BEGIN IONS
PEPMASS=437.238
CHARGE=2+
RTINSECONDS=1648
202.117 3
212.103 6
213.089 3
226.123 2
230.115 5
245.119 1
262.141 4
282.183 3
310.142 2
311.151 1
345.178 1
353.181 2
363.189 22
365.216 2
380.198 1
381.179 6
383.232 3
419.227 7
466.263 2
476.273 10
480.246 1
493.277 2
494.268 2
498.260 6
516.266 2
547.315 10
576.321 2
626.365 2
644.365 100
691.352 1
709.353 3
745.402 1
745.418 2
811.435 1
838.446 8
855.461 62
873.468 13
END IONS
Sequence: QTPAITDK
Chance of being right: 0.99
Chemical formula: C37H64N10O14; Calculated monoisotopic mass: 872.4603 Da; Intensity explained: 68%; Backbone bonds with an ion: 6 of 7; Protein's organism: Xenopus laevis; Neutral mass: 872.461 Da; Stretches of unproven order: D7-K8
Annotated peaks: 262.14 = y_2 | 363.19 = y_3 | 476.27 = y_4 | 547.32 = y_5 | 644.37 = y_6 | 745.42 = y_7 | 230.12 = b_2 | 345.18 = y_3-H2O | 212.10 = b_2-H2O | 213.09 = b_2-NH3 | 310.14 = b_3-NH3 | 380.20 = b_4-H2O | 381.18 = b_4-NH3 | 493.28 = b_5-H2O | 494.27 = b_5-NH3 | 709.35 = b_7-H2O | 202.12 = a_2 | 873.47 = p | 282.18 = internal PAI | 383.23 = internal TPAI | 498.26 = internal PAITD

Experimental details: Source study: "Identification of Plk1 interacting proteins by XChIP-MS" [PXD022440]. The sample was sourced from Xenopus laevis. The sample: material: chromatin immunoprecipitate from sperm nuclei replicated in egg extract; extract: formaldehyde cross-linked chromatin immunoprecipitation, in-gel tryptic digest. Cleaved with trypsin. Acquisition instrument: TripleTOF 4600.